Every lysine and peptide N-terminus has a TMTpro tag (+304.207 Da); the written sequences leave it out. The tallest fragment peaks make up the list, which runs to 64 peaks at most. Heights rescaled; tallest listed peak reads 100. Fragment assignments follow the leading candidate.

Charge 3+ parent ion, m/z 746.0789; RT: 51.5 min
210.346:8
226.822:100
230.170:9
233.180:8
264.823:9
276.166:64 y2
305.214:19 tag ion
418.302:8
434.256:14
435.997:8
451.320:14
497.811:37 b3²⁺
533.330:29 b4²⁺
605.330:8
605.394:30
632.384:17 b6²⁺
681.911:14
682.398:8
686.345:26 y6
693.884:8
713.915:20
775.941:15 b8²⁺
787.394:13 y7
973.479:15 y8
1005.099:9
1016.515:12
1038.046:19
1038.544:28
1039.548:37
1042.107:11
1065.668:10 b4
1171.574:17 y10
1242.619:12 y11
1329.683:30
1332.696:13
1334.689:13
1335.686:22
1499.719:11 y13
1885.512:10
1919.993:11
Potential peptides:
#1 KQEAPTWTPTPN(+0.98)TR: 99%
PTMs: deamidation on N12 | Explained intensity: 37% | Bond coverage: 7 of 13

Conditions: The protease used was trypsin. Spectrometer: Orbitrap Fusion Lumos.